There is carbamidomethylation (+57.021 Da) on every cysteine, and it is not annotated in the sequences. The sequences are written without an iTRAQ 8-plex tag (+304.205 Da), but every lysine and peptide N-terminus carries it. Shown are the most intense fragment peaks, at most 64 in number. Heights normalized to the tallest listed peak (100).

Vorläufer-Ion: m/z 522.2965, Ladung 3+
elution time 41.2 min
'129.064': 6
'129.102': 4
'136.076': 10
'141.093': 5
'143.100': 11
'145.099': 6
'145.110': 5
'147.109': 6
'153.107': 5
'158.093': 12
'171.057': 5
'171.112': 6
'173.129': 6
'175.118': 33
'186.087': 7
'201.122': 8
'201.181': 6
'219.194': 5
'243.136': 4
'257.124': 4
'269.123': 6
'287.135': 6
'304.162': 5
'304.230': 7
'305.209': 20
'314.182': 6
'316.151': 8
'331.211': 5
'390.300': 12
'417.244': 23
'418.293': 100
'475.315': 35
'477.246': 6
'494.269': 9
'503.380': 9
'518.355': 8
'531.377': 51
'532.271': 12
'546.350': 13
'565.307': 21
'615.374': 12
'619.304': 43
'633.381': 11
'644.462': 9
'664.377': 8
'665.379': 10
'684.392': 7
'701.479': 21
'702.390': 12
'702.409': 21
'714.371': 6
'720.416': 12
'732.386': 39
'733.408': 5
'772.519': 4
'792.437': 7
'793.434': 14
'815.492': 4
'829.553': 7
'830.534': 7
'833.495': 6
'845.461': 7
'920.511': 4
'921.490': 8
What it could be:
- IGASSLLSDIER (0.99)
PTMs: only the fixed ones
Chemical formula: C60[13C]7H117N18[15N]O23
Mass error: -6.3 ppm
Cleavages seen: 11 of 11
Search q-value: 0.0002
From protein: Deoxyribose-phosphate aldolase (Dera, Q91YP3)
Residues: 288-299
Taxon: Mus musculus
Measured neutral mass: 1563.868 Da
Peak labels: internal GA at 129.064, y1-17 at 158.093, internal SL-28 at 173.129, y1 at 175.118, internal SL at 201.122, y2-17 at 287.135, y2 at 304.162, cleaved tag at 305.209, internal LSD at 316.151, a1 at 390.300, y3 at 417.244, b1 at 418.293, b2 at 475.315, a3 at 518.355, y4 at 532.271, b3 at 546.350, y11-18(2+) at 565.307, b4-18 at 615.374, y5 at 619.304, b4 at 633.381, b5-18 at 702.409, y6-18 at 714.371, b5 at 720.416, y6 at 732.386, b6-18 at 815.492, b6 at 833.495, y7 at 845.461

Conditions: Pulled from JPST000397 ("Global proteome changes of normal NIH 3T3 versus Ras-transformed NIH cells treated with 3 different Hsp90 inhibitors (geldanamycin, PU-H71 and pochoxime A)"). Sample source (organism): Mus musculus. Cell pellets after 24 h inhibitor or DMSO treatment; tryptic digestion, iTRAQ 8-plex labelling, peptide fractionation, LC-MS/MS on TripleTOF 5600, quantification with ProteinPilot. Sample conditions: material: cultured fibroblast cells; time: 24 h treatment; medium: DMEM with 10% fetal bovine serum; mixed in run: normal NIH-3T3 and Ras-transformed NIH-3T3 cells treated with vehicle (DMSO), geldanamycin, PU-H71 or pochoxime A. The digesting enzyme was trypsin. Instrument for these spectra: TripleTOF 5600.